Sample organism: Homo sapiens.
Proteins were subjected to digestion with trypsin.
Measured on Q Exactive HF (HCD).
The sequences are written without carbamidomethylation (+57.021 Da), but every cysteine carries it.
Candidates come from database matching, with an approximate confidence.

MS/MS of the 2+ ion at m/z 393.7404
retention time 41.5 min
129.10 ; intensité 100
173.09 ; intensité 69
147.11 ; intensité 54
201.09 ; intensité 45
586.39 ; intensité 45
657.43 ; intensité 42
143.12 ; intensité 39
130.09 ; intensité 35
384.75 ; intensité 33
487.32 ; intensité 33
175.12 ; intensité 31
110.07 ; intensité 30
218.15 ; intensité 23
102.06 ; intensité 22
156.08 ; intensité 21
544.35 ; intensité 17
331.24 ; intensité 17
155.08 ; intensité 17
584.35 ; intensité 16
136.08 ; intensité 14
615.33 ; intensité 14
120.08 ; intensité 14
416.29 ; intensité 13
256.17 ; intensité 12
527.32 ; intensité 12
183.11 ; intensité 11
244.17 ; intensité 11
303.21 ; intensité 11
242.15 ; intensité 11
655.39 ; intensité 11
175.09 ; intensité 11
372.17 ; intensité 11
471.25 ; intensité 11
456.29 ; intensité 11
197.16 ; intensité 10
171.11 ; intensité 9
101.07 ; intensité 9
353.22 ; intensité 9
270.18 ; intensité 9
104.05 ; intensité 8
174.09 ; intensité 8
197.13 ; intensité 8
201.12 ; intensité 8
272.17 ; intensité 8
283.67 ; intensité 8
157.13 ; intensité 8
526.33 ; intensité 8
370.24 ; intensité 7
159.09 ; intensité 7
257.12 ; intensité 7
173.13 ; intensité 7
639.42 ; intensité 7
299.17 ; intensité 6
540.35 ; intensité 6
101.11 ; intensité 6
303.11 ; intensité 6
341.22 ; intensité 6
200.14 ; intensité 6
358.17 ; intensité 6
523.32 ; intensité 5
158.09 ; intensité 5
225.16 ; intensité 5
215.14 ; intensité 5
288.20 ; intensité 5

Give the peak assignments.
147.11 (y1), 218.15 (y2), 331.24 (y3), 487.32 (y5), 244.17 (y5^2), 586.39 (y6), 201.09 (b2), 129.10 (y1-H2O), 130.09 (y1-NH3), 200.14 (y2-H2O), 201.12 (y2-NH3), 173.09 (a2), 256.17 (internal VGV), 270.18 (internal GVI), 341.22 (internal GVIA), 101.11 (imm(K)), 102.06 (imm(E))

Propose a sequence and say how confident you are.
AEVGVIAK (prob. 99%)